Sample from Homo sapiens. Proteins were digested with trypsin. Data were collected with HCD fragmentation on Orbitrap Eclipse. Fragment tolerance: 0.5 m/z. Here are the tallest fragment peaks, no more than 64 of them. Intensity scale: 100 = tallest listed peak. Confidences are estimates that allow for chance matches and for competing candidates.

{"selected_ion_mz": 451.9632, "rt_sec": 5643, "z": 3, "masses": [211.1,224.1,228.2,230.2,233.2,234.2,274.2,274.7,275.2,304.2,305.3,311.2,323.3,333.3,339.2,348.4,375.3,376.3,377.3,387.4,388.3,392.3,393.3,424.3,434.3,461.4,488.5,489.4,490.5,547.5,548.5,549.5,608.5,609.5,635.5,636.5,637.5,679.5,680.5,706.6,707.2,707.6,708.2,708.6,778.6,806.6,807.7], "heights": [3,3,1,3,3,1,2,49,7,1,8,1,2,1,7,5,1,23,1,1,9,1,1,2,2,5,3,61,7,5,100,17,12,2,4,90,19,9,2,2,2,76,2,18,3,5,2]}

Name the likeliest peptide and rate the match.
{"[TMTpro]-ALFAVPK[TMTpro]": "95%"}

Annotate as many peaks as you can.
548.5 → y(2) +PK[TMTpro]
274.7 → y(2)²⁺
376.3 → b(1) +[TMTpro]-A
489.4 → b(2) +L
636.5 → b(3) +F
707.6 → b(4) +A
806.6 → b(5) +V
348.4 → a(1)
461.4 → a(2)
608.5 → a(3)
679.5 → a(4)
377.3 → b(1) 13C
490.5 → b(2) 13C
549.5 → y(2) 13C
637.5 → b(3) 13C
807.7 → b(5) 13C